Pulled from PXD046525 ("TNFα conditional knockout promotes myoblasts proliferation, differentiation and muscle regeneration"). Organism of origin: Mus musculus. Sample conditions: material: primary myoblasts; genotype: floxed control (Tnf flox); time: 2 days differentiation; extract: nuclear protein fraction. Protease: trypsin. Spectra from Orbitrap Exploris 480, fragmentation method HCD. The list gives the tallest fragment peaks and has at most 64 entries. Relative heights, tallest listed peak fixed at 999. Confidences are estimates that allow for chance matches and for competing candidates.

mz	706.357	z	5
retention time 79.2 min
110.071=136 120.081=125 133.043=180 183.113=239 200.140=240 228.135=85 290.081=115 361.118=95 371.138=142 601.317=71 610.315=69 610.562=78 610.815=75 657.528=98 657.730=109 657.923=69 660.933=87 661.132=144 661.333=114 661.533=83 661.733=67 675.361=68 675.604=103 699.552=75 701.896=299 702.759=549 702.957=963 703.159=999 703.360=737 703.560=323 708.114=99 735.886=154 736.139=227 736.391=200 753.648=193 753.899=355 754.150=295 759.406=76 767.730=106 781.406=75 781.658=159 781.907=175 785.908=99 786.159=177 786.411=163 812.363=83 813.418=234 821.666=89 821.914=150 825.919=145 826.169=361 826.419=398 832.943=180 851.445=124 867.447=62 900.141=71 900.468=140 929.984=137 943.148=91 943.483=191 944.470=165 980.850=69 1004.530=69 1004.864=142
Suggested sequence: QVC(+57.02)EALEFLHSQNIGHFDIRPENIIYQTR (confidence 90%)
Modifications: carbamidomethylation on C3
Formula: C156H239N45O47S
Theoretical neutral mass: 3526.7416 Da
Share of listed intensity explained: 58%
Bonds covered: 12 of 28
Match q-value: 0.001
From protein: Titin (Ttn, A2ASS6)
Protein positions: 33143-33171
Protein's organism: Mus musculus
Residues whose order the peaks leave open: Q1-V2, C3-E4, F8-L9, S11-I14, I19-R29
Peak assignments: 110.071 [Imm-H]; 120.081 [Imm-F]; 133.043 [Imm-C(cam)]; 200.140 [a2]; 228.135 [b2]; 361.118 [internal-C(+57.02)EA]; 371.138 [b3-NH3]; 601.317 [y14(3+)]; 660.933 [y27(5+)]; 661.132 [y27(5+) M+1]; 661.333 [y27(5+) M+2]; 661.533 [y27(5+) M+3]; 701.896 [y11(2+)]; 702.759 [precursor-H2O(5+)]; 702.957 [precursor-NH3(5+)]; 703.159 [precursor-NH3(5+) M+1]; 703.360 [precursor-NH3(5+) M+2]; 703.560 [precursor-NH3(5+) M+3]; 759.406 [y12(2+)]; 767.730 [y19(3+)]; 812.363 [b7-H2O]; 813.418 [y20(3+)]; 832.943 [y13(2+)]; 900.141 [y22(3+)]; 900.468 [y22(3+) M+1]; 929.984 [y15(2+)]; 943.148 [y23(3+)]; 943.483 [y23(3+) M+1]; 980.850 [y24(3+)]; 1004.530 [y25(3+)]; 1004.864 [y25(3+) M+1]